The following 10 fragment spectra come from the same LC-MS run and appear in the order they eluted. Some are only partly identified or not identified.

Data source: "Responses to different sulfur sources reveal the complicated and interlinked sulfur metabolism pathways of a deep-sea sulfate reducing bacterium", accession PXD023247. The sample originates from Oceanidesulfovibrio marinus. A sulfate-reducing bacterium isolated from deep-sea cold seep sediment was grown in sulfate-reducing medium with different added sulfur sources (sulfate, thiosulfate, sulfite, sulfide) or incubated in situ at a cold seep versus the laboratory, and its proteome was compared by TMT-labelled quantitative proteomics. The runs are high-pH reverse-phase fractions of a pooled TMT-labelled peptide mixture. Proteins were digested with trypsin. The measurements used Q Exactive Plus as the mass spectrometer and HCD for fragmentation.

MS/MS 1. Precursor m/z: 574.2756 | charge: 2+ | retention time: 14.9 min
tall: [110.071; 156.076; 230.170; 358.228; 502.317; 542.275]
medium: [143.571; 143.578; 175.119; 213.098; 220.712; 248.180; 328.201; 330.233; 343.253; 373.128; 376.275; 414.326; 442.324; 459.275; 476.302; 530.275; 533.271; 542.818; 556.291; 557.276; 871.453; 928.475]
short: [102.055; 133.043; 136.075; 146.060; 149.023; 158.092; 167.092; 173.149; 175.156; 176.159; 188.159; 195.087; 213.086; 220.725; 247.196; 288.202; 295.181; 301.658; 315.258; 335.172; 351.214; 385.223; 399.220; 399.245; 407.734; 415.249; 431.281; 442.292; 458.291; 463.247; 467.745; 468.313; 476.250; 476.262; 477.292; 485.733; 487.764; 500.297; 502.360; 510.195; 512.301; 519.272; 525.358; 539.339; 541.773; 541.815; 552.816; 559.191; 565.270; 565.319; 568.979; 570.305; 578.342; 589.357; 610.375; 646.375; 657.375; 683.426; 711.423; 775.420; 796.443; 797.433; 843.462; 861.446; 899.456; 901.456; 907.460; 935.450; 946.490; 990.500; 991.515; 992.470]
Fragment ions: 156.076 is y1; 213.098 is y2; 373.128 is y3; 559.191 is y5; 343.253 is b1; 442.324 is b2; 589.357 is b3; 646.375 is b4; 775.420 is b5; 935.450 is b6; 992.470 is b7; 195.087 is y2-H2O; 525.358 is b3-CH4SO; 711.423 is b5-CH4SO; 871.453 is b6-CH4SO; 928.475 is b7-CH4SO; 315.258 is a1; 414.326 is a2; 907.460 is a6; 542.275 is p-CH4SO(2+); 565.270 is p-H2O(2+); 102.055 is imm. E; 110.071 is imm. H; 133.043 is imm. C(cam); 230.170 is tag ion
Proposed peptide: (tmt)-IVM(ox)GEC(cam)GH (99%)
Calculated monoisotopic mass: 1146.5365 Da | Error: +0.2 ppm | Share of listed intensity explained: 42% | Bonds covered: 7 of 7 | Peptide ends: one end was not made by the enzyme | Residues whose order the peaks leave open: none

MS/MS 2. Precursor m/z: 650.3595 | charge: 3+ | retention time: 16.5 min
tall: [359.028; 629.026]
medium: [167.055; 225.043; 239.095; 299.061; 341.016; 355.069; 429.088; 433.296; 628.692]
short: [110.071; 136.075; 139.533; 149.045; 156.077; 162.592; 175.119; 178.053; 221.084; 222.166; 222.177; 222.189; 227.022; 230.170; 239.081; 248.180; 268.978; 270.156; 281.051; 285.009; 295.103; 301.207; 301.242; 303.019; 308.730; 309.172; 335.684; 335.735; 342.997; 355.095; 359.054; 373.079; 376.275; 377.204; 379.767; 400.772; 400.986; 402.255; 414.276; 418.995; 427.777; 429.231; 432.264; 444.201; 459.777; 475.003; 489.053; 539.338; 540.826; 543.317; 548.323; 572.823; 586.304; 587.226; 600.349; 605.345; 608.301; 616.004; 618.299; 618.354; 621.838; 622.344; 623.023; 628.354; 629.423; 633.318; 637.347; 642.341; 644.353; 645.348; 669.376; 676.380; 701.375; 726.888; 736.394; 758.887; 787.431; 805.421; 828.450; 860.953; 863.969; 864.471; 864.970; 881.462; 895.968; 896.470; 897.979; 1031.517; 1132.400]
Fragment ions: 376.275 is y1; 433.296 is y2; 548.323 is y3; 676.380 is y5; 805.421 is y6; 1031.517 is y8; 608.301 is y10(2+); 377.204 is b1; 459.777 is b4(2+); 572.823 is b6(2+); 637.347 is b7(2+); 701.375 is b9(2+); 758.887 is b10(2+); 629.026 is p-CH4SO(3+); 644.353 is p-H2O(3+); 230.170 is tag ion
Proposed peptide: (tmt)-M(ox)K(tmt)PSPEEGADGK(tmt) (85%); or none of these (15%)
Calculated monoisotopic mass: 1948.0544 Da | Error: +1.2 ppm | Share of listed intensity explained: 26% | Bonds covered: 8 of 11 | Peptide ends: one end was not made by the enzyme | Residues whose order the peaks leave open: P3-S4, P5-E6, G8-A9

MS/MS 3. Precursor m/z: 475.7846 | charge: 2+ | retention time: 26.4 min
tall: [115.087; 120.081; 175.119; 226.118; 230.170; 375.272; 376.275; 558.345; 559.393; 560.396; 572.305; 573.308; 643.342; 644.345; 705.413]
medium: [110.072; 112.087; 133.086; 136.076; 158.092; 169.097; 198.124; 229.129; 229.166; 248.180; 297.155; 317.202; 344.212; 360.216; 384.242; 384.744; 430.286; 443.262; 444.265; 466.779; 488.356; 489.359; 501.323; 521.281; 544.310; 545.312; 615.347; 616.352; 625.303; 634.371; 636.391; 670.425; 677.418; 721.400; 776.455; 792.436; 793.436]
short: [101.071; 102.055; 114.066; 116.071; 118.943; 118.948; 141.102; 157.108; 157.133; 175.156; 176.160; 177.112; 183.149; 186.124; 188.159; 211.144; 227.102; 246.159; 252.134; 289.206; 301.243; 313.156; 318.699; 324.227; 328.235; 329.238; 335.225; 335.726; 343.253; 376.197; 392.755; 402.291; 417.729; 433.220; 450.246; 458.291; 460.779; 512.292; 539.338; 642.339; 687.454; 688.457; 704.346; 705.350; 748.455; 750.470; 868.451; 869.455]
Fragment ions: 175.119 is y1; 246.159 is y2; 450.246 is y4; 521.281 is y5; 634.371 is y6; 317.202 is b1; 430.286 is b2; 501.323 is b3; 558.345 is b4; 705.413 is b5; 776.455 is b6; 157.108 is y1-H2O; 158.092 is y1-NH3; 229.129 is y2-NH3; 376.197 is y3-NH3; 433.220 is y4-NH3; 289.206 is a1; 402.291 is a2; 677.418 is a5; 748.455 is a6; 466.779 is p-H2O(2+); 112.087 is imm. R-NH3; 120.081 is imm. F; 230.170 is tag ion
Proposed peptide: (tmt)-SLAGFAR (80%); or (tmt)-SIAGFAR (20%)
I/L variants: identical fragment masses.

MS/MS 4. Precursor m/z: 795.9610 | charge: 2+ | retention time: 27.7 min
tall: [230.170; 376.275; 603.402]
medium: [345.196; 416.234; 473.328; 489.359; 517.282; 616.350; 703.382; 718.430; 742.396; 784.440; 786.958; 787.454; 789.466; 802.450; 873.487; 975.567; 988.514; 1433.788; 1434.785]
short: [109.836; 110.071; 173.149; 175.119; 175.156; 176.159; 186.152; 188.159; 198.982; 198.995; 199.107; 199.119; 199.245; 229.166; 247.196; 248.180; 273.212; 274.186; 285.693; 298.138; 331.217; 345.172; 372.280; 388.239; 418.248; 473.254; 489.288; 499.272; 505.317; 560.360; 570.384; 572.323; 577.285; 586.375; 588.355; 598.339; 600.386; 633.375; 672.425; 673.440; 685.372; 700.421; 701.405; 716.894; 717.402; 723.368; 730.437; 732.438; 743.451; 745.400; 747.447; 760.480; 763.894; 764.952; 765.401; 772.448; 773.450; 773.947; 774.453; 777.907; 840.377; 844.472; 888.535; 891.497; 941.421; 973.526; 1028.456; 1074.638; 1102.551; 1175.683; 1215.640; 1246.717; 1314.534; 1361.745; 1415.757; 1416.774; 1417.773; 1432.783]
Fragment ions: 376.275 is y1; 489.359 is y2; 603.402 is y3; 718.430 is y4; 789.466 is y5; 888.535 is y6; 975.567 is y7; 1074.638 is y8; 1175.683 is y9; 1246.717 is y10; 345.196 is b1; 416.234 is b2; 517.282 is b3; 616.350 is b4; 703.382 is b5; 802.450 is b6; 873.487 is b7; 988.514 is b8; 1102.551 is b9; 1215.640 is b10; 586.375 is y3-NH3; 700.421 is y4-H2O; 701.405 is y4-NH3; 499.272 is b3-H2O; 598.339 is b4-H2O; 685.372 is b5-H2O; 784.440 is b6-H2O; 388.239 is a2; 489.288 is a3; 588.355 is a4; 774.453 is a6; 786.958 is p-H2O(2+); 230.170 is tag ion; 787.454 is p-H2O(2+) M+1
Proposed peptide: (tmt)-DATVSVAN(deam)NLK(tmt) (99%)
Calculated monoisotopic mass: 1589.9030 Da | Error: +2.8 ppm | Share of listed intensity explained: 73% | Bonds covered: 10 of 10 | Residues whose order the peaks leave open: none

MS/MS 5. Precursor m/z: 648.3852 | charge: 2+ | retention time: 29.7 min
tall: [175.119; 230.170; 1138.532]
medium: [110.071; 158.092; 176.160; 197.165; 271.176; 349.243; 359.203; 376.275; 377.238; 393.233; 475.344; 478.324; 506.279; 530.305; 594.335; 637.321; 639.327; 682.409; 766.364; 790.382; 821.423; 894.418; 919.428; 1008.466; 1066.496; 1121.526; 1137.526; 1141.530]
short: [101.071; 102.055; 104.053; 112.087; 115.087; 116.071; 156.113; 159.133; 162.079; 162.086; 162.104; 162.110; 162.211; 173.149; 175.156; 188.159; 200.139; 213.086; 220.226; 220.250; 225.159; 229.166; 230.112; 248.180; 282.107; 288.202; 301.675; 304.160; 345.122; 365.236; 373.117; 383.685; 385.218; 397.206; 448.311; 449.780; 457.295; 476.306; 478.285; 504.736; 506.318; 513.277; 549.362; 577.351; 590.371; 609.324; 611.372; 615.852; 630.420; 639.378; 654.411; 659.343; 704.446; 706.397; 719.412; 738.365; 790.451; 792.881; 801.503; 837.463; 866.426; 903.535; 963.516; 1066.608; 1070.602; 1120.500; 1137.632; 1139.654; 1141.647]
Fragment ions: 376.275 is y1; 475.344 is y2; 590.371 is y3; 719.412 is y4; 790.451 is y5; 903.535 is y6; 393.233 is b1; 506.318 is b2; 577.351 is b3; 706.397 is b4; 821.423 is b5; 365.236 is a1; 478.324 is a2; 549.362 is a3; 639.378 is p-H2O(2+); 102.055 is imm. E; 230.170 is tag ion
Proposed peptide: (tmt)-YLAEDVK(tmt) (80%); or none of these (20%)

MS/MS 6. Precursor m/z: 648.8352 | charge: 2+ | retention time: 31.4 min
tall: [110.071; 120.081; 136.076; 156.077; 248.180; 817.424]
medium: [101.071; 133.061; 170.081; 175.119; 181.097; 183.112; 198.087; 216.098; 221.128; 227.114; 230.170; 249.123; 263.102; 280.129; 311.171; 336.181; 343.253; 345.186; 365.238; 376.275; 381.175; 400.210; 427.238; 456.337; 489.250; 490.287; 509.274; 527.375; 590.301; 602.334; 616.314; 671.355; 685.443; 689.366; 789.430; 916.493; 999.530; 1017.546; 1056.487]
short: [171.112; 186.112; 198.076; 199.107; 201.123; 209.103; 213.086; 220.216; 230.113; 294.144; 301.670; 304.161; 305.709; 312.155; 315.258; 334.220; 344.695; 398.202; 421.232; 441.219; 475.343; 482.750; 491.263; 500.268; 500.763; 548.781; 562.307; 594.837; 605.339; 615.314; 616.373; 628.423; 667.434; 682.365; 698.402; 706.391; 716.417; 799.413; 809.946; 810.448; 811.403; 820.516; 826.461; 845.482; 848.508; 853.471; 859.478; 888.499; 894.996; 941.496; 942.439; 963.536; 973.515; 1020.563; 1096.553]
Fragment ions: 133.061 is y1; 280.129 is y2; 381.175 is y3; 489.250 is b3; 602.334 is b4; 689.366 is b5; 817.424 is b6; 916.493 is b7; 1017.546 is b8; 263.102 is y2-NH3; 671.355 is b5-H2O; 799.413 is b6-H2O; 999.530 is b8-H2O; 789.430 is a6; 888.499 is a7; 101.071 is imm. Q; 120.081 is imm. F; 230.170 is tag ion
Proposed peptide: (tmt)-SGDISQVTFN (99%)
Calculated monoisotopic mass: 1295.6560 Da | Error: -0.1 ppm | Share of listed intensity explained: 34% | Bonds covered: 7 of 9 | Peptide ends: one end was not made by the enzyme | Residues whose order the peaks leave open: S1-D3

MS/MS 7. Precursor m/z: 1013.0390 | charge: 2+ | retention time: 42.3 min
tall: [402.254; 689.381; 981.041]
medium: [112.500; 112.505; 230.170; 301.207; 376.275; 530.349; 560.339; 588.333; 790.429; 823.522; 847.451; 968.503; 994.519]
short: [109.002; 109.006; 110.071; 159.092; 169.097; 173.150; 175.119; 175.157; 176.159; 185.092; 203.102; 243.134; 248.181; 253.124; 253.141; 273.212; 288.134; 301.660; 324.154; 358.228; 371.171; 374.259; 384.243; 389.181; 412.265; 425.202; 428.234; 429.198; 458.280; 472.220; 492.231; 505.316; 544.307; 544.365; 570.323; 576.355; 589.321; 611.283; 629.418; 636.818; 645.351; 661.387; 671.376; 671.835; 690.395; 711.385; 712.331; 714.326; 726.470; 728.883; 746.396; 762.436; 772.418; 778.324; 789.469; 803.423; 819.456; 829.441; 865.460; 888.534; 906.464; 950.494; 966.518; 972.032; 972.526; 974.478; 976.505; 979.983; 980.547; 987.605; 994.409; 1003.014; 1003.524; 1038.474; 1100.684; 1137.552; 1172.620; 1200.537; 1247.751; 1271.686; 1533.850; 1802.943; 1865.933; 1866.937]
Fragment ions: 376.275 is y1; 505.316 is y2; 576.355 is y3; 690.395 is y4; 789.469 is y5; 888.534 is y6; 987.605 is y7; 1100.684 is y8; 1247.751 is y9; 1533.850 is y12; 492.231 is b2; 778.324 is b5; 1038.474 is b7; 1137.552 is b8; 428.234 is b2-CH4SO; 714.326 is b5-CH4SO; 974.478 is b7-CH4SO; 1172.620 is b9-CH4SO; 1271.686 is b10-CH4SO; 981.041 is p-CH4SO(2+); 230.170 is tag ion
Proposed peptide: (tmt)-M(ox)DNGDFIVVVNAEK(tmt) (90%)
Calculated monoisotopic mass: 2024.0654 Da | Error: -1.0 ppm | Share of listed intensity explained: 25% | Bonds covered: 10 of 13 | Peptide ends: one end was not made by the enzyme | Residues whose order the peaks leave open: M1-D2, N3-D5

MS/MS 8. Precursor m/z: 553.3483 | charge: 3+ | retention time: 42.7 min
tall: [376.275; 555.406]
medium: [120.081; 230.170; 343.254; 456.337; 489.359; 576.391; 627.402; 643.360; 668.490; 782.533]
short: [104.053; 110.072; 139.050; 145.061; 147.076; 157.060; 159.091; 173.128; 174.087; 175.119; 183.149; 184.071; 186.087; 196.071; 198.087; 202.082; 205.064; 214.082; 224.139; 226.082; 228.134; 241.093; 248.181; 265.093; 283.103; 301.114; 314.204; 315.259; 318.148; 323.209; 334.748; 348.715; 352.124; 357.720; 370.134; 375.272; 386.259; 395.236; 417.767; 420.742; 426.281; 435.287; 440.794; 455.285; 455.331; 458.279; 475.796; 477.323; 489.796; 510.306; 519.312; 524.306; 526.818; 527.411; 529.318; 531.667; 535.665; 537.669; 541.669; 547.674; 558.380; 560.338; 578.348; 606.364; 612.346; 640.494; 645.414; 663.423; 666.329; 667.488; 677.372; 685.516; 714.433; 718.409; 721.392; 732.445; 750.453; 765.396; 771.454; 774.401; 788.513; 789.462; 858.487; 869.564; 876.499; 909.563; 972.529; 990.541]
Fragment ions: -
Proposed peptide: no peptide assigned

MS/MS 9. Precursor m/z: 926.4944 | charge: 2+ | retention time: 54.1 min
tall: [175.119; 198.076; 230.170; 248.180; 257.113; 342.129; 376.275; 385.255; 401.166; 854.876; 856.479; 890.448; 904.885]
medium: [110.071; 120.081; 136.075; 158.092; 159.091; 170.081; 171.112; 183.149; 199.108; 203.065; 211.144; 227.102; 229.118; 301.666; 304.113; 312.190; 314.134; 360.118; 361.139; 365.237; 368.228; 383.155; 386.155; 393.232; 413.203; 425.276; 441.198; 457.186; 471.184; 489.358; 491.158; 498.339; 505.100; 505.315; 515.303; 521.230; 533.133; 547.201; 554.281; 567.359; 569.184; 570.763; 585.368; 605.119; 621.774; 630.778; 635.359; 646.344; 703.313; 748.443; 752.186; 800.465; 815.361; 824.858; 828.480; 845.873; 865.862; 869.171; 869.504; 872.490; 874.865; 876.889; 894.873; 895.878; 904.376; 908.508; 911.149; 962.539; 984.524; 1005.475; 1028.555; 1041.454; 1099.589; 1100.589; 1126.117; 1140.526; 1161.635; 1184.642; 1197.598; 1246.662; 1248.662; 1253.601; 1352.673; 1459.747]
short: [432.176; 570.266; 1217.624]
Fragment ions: 175.119 is y1; 890.448 is y8; 1005.475 is y9; 1217.624 is y11; 1459.747 is y13; 393.232 is b1; 635.359 is b3; 748.443 is b4; 962.539 is b6; 158.092 is y1-NH3; 703.313 is y6-NH3; 365.237 is a1; 136.075 is imm. Y; 159.091 is imm. W; 230.170 is tag ion
Proposed peptide: (tmt)-YIEIVDGLW(diox)QAGAR (35%); or none of these (65%)

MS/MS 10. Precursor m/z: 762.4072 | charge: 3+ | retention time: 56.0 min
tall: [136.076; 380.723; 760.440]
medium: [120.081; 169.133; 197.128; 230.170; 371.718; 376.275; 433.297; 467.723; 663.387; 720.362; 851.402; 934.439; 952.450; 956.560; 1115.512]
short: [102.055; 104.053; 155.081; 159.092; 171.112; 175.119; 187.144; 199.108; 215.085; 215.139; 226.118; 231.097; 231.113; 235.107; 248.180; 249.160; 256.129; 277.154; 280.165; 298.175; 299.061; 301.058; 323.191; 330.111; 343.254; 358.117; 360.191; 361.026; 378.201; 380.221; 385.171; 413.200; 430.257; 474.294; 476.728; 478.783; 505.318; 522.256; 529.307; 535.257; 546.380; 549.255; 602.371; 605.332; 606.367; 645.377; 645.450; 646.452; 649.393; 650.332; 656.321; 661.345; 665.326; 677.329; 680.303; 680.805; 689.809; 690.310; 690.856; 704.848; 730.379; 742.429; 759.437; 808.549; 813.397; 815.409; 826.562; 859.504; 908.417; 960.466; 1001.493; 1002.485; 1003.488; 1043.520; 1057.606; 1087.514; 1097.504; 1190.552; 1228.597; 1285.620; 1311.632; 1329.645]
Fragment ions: 376.275 is y1; 505.318 is y2; 606.367 is y3; 663.387 is y4; 760.440 is y5; 380.723 is y5(2+); 859.504 is y6; 430.257 is y6(2+); 956.560 is y7; 478.783 is y7(2+); 1057.606 is y8; 529.307 is y8(2+); 343.254 is b1; 474.294 is b2; 605.332 is b3; 720.362 is b4; 851.402 is b5; 952.450 is b6; 1115.512 is b7; 1228.597 is b8; 1329.645 is b9; 645.377 is y4-H2O; 323.191 is y4-H2O(2+); 742.429 is y5-H2O; 371.718 is y5-H2O(2+); 934.439 is b6-H2O; 1097.504 is b7-H2O; 1311.632 is b9-H2O; 1087.514 is a7; 155.081 is int PG; 169.133 is int PV-CO; 171.112 is int TP-CO; 187.144 is int LT-CO; 197.128 is int PV; 199.108 is int TP; 215.139 is int LT; 231.097 is int TE; 249.160 is int YL-CO; 256.129 is int PGT; 277.154 is int YL; 280.165 is int TPV-H2O; 298.175 is int TPV; 360.191 is int TYL-H2O; 378.201 is int TYL; 385.171 is int PGTE; 102.055 is imm. E; 104.053 is imm. M; 136.076 is imm. Y; 230.170 is tag ion
Proposed peptide: (tmt)-LMMDMTYLTPVPGTEK(tmt) (99%)
Calculated monoisotopic mass: 2284.1923 Da | Error: +3.3 ppm | Share of listed intensity explained: 76% | Bonds covered: 15 of 15 | Peptide ends: one end was not made by the enzyme | Residues whose order the peaks leave open: none